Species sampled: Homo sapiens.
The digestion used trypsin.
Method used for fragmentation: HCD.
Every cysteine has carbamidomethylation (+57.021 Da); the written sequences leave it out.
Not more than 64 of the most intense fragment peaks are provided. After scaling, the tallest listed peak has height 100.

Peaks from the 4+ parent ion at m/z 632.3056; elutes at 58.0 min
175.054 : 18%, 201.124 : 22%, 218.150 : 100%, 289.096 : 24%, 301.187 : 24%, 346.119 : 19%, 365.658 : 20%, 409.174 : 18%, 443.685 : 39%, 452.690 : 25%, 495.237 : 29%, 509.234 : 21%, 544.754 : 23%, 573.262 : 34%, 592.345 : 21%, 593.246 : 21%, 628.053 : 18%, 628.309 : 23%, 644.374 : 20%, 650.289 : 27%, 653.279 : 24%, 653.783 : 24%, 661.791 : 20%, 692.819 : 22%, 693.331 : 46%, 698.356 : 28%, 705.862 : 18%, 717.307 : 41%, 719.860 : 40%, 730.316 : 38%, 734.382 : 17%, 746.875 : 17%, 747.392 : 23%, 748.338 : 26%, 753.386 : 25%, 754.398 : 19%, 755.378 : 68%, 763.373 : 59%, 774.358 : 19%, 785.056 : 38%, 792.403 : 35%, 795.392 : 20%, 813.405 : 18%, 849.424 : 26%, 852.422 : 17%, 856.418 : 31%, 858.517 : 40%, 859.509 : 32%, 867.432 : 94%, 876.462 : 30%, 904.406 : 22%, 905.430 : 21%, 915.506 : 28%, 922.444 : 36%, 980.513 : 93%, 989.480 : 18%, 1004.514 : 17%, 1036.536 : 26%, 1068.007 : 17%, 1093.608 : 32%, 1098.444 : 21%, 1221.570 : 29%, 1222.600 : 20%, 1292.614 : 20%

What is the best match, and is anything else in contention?
(+43.01)-MFDRHSSLAGCQIINYRTDAK (confidence 99%)

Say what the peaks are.
y_2 (218.15), y_7 (867.43), y_8 (980.51), y_13++ (755.38), b_12++ (717.31), y_12++ (719.86), b_7-H2O++ (443.69), b_5 (730.32), b_10++ (573.26), y_9 (1093.61), y_7-H2O (849.42), y_18-H2O++ (1036.54), b_7++ (452.69), y_6 (753.39), b_11++ iso1 (653.78), internal-CQ (289.10), b_11++ (653.28), b_9++ (544.75), precursor-NH3++++ iso1 (628.31), y_2-NH3 (201.12), b_4 (593.25), b_8++ (509.23), b_5++ (365.66), internal-GCQ (346.12), b_1 (175.05), precursor-NH3++++ (628.05), b_6++ (409.17), y_13-NH3++ (746.88)

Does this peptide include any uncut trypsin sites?
Yes, 2: after R4 and R17.

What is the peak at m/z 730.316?
m/z 730.316, ion b_5, the first 5 residues (MFDRH), charge 1+.

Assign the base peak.
mz=218.150; ion=y_2; description=the last 2 residues (AK), charge 1+